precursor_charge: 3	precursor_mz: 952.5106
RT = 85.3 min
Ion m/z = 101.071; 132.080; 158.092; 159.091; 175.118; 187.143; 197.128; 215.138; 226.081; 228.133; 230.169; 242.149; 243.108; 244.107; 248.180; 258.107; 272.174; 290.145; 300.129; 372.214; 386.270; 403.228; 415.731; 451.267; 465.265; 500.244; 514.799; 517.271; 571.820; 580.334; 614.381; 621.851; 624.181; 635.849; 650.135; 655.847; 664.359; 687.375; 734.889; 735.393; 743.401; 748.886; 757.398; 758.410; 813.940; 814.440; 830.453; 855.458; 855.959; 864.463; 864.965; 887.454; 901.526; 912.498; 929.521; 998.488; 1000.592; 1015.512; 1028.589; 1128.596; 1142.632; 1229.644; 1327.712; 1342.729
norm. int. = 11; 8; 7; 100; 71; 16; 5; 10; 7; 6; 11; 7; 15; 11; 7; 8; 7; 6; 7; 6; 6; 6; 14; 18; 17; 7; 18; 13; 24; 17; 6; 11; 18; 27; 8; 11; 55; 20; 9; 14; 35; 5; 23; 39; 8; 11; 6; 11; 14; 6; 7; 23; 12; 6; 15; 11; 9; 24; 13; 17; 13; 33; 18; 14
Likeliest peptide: [TMT6plex]-RVEESVVNQGWITLQEAGINLDR (confidence 99%)
PTMs: a TMT 6/10/11-plex tag on the N-terminus
Molecular formula: C121[13C]4H204N35[15N]O40
Error: -1.4 ppm
Bonds covered: 20 of 22
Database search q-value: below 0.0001
Protein: Bifunctional ligase/repressor BirA (birA, P06709)
Position in protein: 213-235
Species: Escherichia coli
Observed mass: 2854.510 Da
Residues the ladder does not order: V2-E3, G18-I19
Assignments:
imm. Q 101.071
y1-NH3 158.092
imm. W 159.091
y1 175.118
internal-IT-CO 187.143
internal-IT-H2O 197.128
internal-IT 215.138
internal-IN 228.133
intact tag 230.169
internal-LQ 242.149
internal-NQ 243.108
internal-GW 244.107
internal-QE 258.107
y2 290.145
internal-NQG 300.129
b4(2+) 372.214
b1 386.270
y3 403.228
b5(2+) 415.731
b6(2+) 465.265
y4-NH3 500.244
b7(2+) 514.799
y4 517.271
b8(2+) 571.820
b3 614.381
b9(2+) 635.849
b10-NH3(2+) 655.847
b10(2+) 664.359
y6 687.375
b11-NH3(2+) 748.886
b11(2+) 757.398
y7 758.410
b12(2+) 813.940
b12(2+)+i 814.440
b5 830.453
b13-H2O(2+) 855.458
b13-NH3(2+) 855.959
b13(2+) 864.463
b13(2+)+i 864.965
y8 887.454
a6 901.526
b6-NH3 912.498
b6 929.521
y9-NH3 998.488
a7 1000.592
y9 1015.512
b7 1028.589
y10 1128.596
b8 1142.632
y11 1229.644
b10 1327.712
y12 1342.729

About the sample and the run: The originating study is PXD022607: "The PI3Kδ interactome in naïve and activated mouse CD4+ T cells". Sample: Mus musculus. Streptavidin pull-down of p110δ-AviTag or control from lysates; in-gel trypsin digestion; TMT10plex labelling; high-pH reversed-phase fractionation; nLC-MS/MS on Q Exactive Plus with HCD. The sample: material: CD4+ T cell blasts; extract: streptavidin affinity purification; mixed: p110δ-AviTag vs control pull-down, unstimulated vs TCR-stimulated. The digest was prepared with trypsin. Fragment spectra were generated by HCD and measured on Q Exactive Plus.